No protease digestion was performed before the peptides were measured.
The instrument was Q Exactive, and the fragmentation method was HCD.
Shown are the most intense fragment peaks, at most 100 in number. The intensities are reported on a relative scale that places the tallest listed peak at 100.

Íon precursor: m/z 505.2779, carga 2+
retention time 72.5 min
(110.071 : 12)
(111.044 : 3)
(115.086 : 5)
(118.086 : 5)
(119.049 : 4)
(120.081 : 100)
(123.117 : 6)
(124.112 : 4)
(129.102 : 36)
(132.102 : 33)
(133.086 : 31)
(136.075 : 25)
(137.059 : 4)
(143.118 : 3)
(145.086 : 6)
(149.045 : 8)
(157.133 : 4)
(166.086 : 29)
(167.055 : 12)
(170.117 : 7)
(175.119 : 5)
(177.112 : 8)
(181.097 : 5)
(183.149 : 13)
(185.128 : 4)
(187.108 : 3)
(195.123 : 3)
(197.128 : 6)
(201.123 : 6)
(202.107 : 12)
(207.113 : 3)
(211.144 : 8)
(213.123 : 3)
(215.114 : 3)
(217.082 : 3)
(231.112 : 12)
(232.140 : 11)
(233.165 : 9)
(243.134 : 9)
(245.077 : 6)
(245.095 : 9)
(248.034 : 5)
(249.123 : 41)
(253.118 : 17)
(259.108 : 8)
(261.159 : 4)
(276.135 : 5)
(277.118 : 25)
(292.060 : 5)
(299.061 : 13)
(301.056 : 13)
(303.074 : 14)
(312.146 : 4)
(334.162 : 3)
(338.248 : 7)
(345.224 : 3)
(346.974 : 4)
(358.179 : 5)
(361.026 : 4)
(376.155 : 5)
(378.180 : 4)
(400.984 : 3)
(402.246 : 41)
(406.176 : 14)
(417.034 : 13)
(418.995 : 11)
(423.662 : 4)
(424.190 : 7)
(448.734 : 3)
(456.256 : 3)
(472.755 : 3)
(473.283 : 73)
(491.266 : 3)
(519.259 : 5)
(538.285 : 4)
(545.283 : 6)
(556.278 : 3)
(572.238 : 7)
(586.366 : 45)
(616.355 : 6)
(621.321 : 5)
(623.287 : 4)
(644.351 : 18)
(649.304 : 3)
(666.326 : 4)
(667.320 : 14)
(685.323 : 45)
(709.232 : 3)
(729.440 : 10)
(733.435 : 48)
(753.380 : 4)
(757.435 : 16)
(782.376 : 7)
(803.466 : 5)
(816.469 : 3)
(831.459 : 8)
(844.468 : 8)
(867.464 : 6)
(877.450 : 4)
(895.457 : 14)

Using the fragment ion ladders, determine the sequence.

The precursor at m/z 505.2779, charge 2+, has a neutral mass of 1008.541 Da.

Start at 19.018 (water plus a proton) and follow the y series from the C-terminus:
y1 175.119: +156.101 = R
y2 232.140: +57.021 = G
y3 345.224: +113.084 = L/I
y4 402.246: +57.022 = G
y5 473.283: +71.037 = A
y6 586.366: +113.083 = L/I
y7 733.435: +147.069 = F
Between the last y ion and the whole peptide (MH+): 276.11 = a mass that would fit E + F

For the b series, read from the N-terminus and start from a proton (1.007):
b2 277.118: +276.111 = a mass that would fit E + F
b3 424.190: +147.072 = F

Combined: <276.111>FLAGLGR. These steps give only the mass of each gap. L = Leu or Ile.

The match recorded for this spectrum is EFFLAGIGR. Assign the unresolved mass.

- EF: calculated 276.111, observed 276.111
Total: 1008.539 Da calculated, 1008.541 Da from the precursor.

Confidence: 0.99
Peak identities: 120.08 immonium F; 175.12 y1; 215.11 y2-17; 232.14 y2; 249.12 a2; 259.11 b2-18; 277.12 b2; 345.22 y3; 402.25 y4; 406.18 b3-18; 424.19 b3; 456.26 y5-17; 473.28 y5; 519.26 b4-18; 586.37 y6; 733.44 y7